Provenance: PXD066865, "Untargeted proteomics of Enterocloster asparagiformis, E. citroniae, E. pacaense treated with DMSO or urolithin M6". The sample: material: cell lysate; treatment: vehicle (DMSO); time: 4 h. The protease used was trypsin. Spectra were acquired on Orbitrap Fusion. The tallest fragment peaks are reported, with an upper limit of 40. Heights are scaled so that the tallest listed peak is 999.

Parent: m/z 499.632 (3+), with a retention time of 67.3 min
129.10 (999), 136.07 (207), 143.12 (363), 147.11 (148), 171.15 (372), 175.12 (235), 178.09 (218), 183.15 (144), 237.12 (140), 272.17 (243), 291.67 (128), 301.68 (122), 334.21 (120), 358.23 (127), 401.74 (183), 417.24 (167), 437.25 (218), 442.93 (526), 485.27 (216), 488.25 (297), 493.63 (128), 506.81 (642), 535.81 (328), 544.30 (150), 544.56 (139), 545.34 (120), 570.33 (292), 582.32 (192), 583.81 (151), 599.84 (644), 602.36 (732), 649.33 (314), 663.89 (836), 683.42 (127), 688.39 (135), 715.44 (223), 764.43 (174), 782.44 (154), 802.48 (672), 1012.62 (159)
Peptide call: GIKGEPISIGKLER
Chance of being right: 99%
Formula: C66H117N19O20
Share of listed intensity explained: 59%
Backbone bonds with an ion: 10 of 13
Residues whose order the peaks leave open: G1-I2, G4-E5, L12-E13
Peak assignments: 175.12 -> y1, 417.24 -> y3, 545.34 -> y4, 602.36 -> y5, 301.68 -> y5^2+, 715.44 -> y6, 358.23 -> y6^2+, 802.48 -> y7, 401.74 -> y7^2+, 1012.62 -> y9, 506.81 -> y9^2+, 599.84 -> y11^2+, 663.89 -> y12^2+, 442.93 -> y12^3+, 485.27 -> b5, 582.32 -> b6, 291.67 -> b6^2+, 782.44 -> b8, 764.43 -> b8-18, 143.12 -> a2, 493.63 -> p-18^3+